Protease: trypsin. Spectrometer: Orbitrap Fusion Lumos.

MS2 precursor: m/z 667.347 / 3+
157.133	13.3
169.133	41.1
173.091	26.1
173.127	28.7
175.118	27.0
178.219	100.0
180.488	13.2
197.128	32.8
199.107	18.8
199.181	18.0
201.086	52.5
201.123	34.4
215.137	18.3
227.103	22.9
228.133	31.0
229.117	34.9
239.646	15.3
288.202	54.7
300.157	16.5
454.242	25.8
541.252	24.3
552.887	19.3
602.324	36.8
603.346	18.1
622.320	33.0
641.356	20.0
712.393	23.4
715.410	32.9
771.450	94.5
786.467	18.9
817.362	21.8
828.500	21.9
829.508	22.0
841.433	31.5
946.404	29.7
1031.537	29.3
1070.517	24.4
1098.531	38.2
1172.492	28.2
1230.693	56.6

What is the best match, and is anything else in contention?
REIEIAEQEMPALMALR
Confidence: 99%

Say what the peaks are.
y1 +R 175.118, y2 +L 288.202, y7 771.450, y9 +EM 1031.537, b5 641.356, b6 +A 712.393, b7 +E 841.433, b9 +QE 1098.531, b9-NH3²⁺ 541.252
Probably mixed in: GGHFAAFEEPELLAQDIR (3+), giving y5 602.324, b8 817.362, b9 946.404, b11 1172.492